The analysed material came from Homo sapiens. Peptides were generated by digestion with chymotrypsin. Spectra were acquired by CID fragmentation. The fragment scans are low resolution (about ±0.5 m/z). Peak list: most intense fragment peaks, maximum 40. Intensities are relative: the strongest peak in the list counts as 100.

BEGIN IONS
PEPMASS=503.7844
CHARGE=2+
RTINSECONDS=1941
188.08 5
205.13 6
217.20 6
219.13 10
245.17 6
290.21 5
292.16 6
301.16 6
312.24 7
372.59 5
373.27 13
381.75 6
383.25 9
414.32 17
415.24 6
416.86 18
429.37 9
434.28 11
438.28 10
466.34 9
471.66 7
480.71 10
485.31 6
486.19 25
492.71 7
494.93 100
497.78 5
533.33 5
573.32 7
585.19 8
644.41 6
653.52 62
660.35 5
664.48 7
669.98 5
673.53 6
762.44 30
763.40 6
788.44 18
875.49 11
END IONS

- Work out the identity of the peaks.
  217.20 a2, 219.13 y2, 245.17 b2, 381.75 y7(2+), 434.28 y4, 438.28 b8(2+) or y8-18(2+), 494.93 precursor-18(2+), 533.33 y5, 573.32 b5, 644.41 y6-17, 660.35 b6, 762.44 y7, 763.40 y7 M+1, 788.44 b7, 875.49 b8

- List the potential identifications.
  IMTQVSKSL (99%)